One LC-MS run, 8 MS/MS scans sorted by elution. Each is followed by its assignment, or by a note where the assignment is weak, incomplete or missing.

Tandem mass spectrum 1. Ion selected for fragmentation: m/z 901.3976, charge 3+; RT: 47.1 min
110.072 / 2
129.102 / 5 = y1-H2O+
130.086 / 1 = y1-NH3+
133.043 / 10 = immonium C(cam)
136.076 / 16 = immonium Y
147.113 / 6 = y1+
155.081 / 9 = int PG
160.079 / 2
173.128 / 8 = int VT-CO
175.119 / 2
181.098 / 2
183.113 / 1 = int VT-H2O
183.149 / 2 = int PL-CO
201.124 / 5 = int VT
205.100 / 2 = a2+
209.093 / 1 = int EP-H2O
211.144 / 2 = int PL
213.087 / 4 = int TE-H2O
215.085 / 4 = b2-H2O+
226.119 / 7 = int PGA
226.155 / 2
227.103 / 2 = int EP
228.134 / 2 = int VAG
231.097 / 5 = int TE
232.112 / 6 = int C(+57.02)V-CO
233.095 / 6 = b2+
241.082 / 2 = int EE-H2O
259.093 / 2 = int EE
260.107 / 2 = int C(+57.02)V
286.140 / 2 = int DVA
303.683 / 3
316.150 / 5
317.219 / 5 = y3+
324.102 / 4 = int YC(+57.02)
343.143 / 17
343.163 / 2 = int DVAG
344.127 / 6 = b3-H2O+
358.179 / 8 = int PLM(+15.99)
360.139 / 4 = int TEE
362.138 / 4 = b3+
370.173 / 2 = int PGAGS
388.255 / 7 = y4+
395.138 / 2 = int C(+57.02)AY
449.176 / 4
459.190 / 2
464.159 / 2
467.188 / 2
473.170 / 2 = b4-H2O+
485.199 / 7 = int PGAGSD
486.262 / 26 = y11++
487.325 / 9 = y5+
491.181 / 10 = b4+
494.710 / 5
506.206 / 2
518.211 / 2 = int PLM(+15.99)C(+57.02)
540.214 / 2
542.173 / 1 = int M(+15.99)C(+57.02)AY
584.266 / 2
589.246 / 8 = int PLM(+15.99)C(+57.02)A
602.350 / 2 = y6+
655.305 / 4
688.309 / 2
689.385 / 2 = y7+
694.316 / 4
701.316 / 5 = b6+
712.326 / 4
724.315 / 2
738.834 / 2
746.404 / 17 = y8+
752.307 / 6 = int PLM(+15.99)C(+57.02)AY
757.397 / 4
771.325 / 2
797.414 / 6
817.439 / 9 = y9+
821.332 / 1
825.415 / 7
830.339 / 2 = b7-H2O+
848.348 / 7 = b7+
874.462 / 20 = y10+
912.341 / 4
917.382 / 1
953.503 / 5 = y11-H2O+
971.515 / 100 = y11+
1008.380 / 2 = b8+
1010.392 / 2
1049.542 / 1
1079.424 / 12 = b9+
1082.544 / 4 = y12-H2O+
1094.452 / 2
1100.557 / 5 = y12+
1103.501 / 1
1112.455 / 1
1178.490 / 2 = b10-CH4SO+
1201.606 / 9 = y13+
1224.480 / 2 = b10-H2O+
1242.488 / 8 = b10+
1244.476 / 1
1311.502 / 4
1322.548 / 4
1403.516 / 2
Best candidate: MTEEPLM(+15.99)C(+57.02)AYC(+57.02)VTEPGAGSDVAGIK
Confidence in the match: very high, 99%
Bond coverage: 20 of 24

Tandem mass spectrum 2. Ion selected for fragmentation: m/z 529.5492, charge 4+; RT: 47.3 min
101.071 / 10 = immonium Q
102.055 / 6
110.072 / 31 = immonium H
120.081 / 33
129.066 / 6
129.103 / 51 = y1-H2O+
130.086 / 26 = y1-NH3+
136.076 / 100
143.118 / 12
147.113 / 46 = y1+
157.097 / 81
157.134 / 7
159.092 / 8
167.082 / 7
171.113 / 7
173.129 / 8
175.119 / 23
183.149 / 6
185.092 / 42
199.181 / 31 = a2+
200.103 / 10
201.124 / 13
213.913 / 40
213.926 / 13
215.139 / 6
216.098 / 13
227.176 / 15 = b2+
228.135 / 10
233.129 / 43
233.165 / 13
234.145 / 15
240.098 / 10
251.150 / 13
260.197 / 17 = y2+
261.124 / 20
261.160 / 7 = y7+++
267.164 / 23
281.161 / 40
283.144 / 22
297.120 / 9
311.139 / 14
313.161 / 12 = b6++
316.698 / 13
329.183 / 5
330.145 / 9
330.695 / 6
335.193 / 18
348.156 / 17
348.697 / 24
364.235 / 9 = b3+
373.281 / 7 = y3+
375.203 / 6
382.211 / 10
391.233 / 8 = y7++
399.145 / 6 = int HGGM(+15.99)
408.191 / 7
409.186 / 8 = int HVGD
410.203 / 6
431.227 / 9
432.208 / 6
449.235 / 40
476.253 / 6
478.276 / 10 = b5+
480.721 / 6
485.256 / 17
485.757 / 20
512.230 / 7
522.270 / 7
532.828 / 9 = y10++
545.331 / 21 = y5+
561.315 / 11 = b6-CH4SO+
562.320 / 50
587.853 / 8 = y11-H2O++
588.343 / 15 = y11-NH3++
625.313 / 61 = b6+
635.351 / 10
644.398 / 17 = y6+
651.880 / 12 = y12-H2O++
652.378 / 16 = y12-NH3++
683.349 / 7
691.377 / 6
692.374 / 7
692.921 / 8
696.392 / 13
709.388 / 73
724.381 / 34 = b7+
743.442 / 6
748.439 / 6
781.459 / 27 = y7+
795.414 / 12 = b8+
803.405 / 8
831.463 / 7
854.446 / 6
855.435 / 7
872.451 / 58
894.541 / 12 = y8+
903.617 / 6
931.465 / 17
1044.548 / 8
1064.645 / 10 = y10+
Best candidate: ILHGGM(+15.99)VAQQGLLHVGDIIK
Confidence in the match: very high, 99%
Bond coverage: 14 of 19; Protein: MAGUK p55 subfamily member 2 (MPP2, Q14168)

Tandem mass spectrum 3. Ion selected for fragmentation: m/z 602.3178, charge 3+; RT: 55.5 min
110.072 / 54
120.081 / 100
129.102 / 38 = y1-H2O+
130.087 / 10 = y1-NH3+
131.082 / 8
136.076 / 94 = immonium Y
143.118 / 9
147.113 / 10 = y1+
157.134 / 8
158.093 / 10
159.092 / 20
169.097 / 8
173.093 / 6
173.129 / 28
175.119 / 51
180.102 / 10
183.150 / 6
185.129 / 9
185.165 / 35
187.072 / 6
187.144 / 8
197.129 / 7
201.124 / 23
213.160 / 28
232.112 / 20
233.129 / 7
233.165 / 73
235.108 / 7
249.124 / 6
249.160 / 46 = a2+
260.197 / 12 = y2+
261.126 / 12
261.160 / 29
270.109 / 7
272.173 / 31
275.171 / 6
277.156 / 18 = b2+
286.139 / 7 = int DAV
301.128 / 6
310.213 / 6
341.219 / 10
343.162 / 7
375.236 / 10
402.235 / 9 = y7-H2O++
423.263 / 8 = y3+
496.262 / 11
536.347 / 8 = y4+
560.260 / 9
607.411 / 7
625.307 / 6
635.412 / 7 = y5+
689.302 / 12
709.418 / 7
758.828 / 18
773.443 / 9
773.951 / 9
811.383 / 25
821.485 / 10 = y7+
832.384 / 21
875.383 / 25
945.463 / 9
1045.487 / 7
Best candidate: LYSLEGYGTDAVIYIK
Confidence in the match: high, 90%
Bond coverage: 7 of 15; Protein: [Pyruvate dehydrogenase (acetyl-transferring)] kinase isozyme 1, mitochondrial (PDK1, Q15118)

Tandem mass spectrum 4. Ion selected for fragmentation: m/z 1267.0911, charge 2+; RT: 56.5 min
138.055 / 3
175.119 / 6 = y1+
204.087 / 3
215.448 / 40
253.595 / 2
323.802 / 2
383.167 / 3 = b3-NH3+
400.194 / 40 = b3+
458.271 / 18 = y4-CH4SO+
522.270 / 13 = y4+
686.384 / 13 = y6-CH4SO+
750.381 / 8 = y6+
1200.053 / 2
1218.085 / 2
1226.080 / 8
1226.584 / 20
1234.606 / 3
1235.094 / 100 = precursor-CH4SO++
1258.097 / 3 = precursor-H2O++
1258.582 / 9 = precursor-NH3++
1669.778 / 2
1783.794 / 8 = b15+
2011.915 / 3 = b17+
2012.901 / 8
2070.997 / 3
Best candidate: RQDHTYYQGLFSTADLDSM(+15.99)LR
Confidence in the match: low, 60%

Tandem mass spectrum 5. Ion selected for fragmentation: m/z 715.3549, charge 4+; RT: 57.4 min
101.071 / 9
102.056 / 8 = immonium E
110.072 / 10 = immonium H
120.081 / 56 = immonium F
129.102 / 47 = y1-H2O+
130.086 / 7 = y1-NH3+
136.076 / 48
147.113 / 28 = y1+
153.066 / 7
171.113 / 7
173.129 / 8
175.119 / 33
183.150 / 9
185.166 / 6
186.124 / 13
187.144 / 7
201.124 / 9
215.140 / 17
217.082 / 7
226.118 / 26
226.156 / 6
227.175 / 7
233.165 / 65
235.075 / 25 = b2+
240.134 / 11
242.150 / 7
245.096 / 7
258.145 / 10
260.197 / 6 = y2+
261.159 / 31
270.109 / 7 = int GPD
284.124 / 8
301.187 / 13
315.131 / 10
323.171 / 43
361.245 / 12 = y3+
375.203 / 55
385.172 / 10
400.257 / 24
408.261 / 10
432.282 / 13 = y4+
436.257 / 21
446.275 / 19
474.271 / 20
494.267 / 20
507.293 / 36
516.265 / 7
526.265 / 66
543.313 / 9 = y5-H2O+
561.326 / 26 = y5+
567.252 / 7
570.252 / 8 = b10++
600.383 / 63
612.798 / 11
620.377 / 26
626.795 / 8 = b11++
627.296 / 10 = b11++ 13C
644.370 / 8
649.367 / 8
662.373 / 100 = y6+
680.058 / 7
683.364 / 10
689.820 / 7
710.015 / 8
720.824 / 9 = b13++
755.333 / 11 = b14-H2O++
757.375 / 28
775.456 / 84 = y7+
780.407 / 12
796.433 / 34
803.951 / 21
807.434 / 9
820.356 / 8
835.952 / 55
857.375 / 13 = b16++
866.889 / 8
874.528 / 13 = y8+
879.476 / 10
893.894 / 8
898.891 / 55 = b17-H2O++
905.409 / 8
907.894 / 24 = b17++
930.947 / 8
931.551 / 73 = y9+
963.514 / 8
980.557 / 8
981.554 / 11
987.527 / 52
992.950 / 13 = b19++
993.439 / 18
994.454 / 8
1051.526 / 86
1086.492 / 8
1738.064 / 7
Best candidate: M(+15.99)STGPDIHHFIMGSEGTLGVITEATIK
Confidence in the match: very high, 99%
Bond coverage: 15 of 26; Protein: Alkyldihydroxyacetonephosphate synthase, peroxisomal (AGPS, O00116)
Probable second peptide in the scan: FINVPPQIALPM(+15.99)YQQLQK [z=3] - b2+ 261.159, b3+ 375.203, b4+ 474.271, y5+ 644.370, b7+ 796.433, y6+ 807.434, b9+ 980.557, y8+ 1051.526

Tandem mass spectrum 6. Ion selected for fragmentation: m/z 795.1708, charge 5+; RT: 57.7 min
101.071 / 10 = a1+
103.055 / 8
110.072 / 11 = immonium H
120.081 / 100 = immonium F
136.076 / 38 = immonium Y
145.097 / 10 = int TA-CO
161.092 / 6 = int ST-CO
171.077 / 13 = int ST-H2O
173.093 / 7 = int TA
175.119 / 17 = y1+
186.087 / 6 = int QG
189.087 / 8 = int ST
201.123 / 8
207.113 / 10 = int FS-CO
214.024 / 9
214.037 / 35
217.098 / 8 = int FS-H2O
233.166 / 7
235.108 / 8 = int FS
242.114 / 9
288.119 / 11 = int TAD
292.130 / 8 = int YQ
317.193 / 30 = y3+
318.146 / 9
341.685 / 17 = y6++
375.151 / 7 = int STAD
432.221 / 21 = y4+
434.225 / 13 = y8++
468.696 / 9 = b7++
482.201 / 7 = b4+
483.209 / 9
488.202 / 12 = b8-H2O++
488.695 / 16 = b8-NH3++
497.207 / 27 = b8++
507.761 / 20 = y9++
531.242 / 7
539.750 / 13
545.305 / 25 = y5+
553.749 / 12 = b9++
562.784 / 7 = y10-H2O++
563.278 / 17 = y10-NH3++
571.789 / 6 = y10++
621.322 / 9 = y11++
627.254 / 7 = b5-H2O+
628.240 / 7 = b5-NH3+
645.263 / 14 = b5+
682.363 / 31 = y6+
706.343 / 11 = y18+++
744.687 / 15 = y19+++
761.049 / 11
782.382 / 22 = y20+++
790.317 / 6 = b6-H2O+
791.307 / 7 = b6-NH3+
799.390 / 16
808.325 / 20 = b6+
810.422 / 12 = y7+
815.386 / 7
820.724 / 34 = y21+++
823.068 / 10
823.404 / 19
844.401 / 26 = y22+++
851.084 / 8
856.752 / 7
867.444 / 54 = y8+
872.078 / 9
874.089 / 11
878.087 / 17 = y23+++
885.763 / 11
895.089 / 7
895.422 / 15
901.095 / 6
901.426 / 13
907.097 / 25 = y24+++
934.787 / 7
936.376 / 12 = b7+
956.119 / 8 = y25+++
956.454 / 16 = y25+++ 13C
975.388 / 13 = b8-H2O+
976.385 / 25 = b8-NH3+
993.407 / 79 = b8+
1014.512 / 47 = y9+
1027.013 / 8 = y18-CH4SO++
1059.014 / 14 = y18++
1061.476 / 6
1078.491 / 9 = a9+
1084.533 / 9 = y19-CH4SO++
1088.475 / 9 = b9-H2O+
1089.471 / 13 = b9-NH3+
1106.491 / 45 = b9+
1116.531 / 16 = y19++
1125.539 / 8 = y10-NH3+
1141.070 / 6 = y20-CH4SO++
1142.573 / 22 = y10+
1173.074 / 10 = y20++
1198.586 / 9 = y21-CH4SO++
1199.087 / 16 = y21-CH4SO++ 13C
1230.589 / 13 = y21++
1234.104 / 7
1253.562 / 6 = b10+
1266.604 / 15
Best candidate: QDHTYYQGLFSTADLDSM(+15.99)LRNEEVQFGQHLDAAR
Confidence in the match: very high, 99%
Bond coverage: 23 of 33; Protein: Ribosomal oxygenase 1 (RIOX1, Q9H6W3)

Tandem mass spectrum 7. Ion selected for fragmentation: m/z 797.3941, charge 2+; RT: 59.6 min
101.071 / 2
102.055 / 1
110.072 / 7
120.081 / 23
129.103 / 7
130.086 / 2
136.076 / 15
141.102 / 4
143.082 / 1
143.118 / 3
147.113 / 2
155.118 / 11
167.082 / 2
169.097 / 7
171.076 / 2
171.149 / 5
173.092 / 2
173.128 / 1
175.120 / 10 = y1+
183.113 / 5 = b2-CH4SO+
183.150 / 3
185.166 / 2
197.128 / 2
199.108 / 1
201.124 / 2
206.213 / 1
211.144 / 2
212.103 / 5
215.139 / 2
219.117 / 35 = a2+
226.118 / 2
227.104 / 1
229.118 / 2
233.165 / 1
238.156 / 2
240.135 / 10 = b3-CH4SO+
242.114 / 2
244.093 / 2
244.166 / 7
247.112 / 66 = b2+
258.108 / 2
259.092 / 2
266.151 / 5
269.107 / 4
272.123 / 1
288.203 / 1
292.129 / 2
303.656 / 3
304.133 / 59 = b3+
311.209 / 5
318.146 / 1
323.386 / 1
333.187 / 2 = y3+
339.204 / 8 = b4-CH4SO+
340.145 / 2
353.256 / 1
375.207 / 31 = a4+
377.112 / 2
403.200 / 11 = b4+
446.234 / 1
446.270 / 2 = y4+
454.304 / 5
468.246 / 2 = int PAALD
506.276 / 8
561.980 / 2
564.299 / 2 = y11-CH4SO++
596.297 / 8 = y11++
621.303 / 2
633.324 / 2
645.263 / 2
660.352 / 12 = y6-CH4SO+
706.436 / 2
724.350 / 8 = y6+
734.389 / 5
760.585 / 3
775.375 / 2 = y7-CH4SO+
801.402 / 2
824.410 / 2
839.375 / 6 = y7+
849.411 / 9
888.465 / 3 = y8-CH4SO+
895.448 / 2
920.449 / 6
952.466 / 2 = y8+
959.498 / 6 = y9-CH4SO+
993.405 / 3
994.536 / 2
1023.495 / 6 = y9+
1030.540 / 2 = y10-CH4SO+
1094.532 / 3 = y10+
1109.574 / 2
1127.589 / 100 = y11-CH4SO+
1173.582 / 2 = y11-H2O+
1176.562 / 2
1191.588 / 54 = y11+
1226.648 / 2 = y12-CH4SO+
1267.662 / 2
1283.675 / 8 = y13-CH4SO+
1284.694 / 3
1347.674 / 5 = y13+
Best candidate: M(+15.99)VGVPAALDM(+15.99)MLTGR
Confidence in the match: low, 50%
Close rivals: M(+15.99)VGVPAALDMM(+15.99)LTGR [low, 50%]
Protein: Trifunctional enzyme subunit alpha, mitochondrial (HADHA, P40939)

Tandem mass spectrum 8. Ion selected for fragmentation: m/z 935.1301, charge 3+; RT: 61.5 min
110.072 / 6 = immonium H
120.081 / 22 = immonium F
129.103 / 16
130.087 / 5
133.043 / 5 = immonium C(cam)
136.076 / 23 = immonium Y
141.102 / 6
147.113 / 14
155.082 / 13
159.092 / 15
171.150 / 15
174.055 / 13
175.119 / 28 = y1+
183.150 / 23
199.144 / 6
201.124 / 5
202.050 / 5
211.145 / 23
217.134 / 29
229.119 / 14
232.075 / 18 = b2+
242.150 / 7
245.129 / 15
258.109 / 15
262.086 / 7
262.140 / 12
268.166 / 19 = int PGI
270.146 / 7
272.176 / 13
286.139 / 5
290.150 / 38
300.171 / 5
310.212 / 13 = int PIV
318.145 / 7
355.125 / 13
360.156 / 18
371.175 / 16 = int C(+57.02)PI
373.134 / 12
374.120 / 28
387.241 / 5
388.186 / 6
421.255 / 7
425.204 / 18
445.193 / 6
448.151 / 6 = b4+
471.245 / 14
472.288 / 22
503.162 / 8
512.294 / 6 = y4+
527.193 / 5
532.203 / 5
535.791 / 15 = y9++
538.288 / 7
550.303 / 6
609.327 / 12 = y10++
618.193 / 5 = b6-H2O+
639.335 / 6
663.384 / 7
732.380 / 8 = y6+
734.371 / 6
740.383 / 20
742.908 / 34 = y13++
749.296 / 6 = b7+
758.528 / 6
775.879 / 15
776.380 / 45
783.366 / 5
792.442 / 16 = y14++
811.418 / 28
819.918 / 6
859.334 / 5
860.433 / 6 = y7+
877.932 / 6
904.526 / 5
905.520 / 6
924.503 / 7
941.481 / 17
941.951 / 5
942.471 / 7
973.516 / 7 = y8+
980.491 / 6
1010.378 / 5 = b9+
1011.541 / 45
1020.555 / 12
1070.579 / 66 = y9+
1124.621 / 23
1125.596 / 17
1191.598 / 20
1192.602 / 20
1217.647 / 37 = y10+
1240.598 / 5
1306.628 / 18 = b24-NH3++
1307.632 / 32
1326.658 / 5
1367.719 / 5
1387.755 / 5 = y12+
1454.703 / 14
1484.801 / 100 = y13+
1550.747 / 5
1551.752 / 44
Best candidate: AC(+57.02)TDMGITC(+57.02)PIVPGIFPIQGYHSLR
Confidence in the match: very high, 99%
Bond coverage: 14 of 24; Protein: Methylenetetrahydrofolate reductase (NADPH) (MTHFR, P42898)

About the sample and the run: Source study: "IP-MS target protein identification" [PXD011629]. Monoclonal antibodies were used to immunoprecipitate their target proteins from cell culture extracts, maize or zebrafish tissue lysates. The specific bands, identified by comparison with a negative antibody control on SDS-PAGE and Western blot, were excised and analysed by LC-MS/MS to identify the antigen. Conditions of this sample: material: SDS-PAGE gel band of immunoprecipitate; treatment: immunoprecipitation with monoclonal antibody; extract: antibody pull-down, in-gel digest. Protein cleavage by trypsin. Acquired with HCD fragmentation.